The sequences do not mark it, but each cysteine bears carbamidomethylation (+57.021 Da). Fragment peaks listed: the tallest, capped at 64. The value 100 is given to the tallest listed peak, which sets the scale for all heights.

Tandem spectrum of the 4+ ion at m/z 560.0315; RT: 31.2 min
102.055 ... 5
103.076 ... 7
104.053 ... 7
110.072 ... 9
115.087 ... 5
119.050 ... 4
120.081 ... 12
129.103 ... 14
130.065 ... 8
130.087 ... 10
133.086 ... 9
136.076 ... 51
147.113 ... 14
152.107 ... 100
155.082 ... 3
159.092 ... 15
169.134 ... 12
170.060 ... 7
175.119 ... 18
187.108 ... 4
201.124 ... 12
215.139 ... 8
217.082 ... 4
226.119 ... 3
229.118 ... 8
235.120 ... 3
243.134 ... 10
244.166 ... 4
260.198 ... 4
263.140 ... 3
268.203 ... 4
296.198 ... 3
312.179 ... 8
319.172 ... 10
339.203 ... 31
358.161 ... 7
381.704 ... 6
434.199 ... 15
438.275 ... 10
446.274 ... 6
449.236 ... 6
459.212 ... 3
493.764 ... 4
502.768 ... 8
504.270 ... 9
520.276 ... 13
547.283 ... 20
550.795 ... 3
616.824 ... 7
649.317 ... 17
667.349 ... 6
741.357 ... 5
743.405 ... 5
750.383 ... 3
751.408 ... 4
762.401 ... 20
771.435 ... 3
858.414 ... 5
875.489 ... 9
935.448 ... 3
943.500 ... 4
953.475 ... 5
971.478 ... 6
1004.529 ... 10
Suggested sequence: AAK[Crotonyl]VMGDYTDIEIIEAHHR
P(correct): 0.99
PTMs: crotonylation on K3
Theoretical neutral mass: 2236.0947 Da
Error: +1.0 ppm
Share of listed intensity explained: 41%
Bonds covered: 13 of 18
From protein: 4-hydroxy-tetrahydrodipicolinate reductase (dapB, P58209)
Assignments: 175.119 [y1], 312.179 [y2], 449.236 [y3], 520.276 [y4], 649.317 [y5], 762.401 [y6], 381.704 [y6^2+], 875.489 [y7], 1004.529 [y8], 502.768 [y8^2+], 616.824 [y10^2+], 667.349 [y11^2+], 339.203 [b3], 438.275 [b4], 741.357 [b7], 493.764 [y8-18^2+], 550.795 [y9-17^2+], 115.087 [a2], 358.161 [internal-DIE], 459.212 [internal-TDIE], 102.055 [Imm-E], 104.053 [Imm-M], 110.072 [Imm-H], 136.076 [Imm-Y]

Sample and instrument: The material is from Escherichia coli. The sample: material: whole-cell protein; genotype: wild type; extract: crotonyl-lysine peptide enrichment. Digested with trypsin. Fragmentation was carried out by HCD, with Q Exactive as the instrument.